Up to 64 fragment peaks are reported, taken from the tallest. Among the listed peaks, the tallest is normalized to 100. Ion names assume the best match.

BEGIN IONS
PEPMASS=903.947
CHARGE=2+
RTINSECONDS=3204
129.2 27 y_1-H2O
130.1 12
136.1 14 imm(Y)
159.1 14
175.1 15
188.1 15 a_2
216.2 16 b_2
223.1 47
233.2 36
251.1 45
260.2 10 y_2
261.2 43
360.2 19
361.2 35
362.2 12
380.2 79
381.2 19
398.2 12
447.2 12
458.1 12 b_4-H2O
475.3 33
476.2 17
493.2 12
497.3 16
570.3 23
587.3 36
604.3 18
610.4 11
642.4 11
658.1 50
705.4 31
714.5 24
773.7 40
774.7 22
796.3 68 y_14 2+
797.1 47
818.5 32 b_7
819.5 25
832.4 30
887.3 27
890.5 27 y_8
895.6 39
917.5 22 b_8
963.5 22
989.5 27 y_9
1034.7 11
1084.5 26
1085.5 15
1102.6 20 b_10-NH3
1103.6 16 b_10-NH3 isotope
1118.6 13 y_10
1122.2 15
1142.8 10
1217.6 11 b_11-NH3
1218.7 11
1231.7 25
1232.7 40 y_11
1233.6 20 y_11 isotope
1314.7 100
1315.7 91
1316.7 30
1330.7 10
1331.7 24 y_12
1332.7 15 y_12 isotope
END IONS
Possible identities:
#1 NTPYVNEVSN[+0.9840]DEALLK: 65%

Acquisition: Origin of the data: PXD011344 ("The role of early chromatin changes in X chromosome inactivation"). Species of origin: Mus musculus. The sample: strain: TX1072 female embryonic stem cell line or derived clone; material: embryonic stem cell nuclear extract; extract: anti-FLAG immunoprecipitation, on-bead digest. Proteolysis was carried out with trypsin. Fragment spectra were generated by HCD and measured on Orbitrap Fusion. MS2 resolution: low (0.5 m/z tolerance).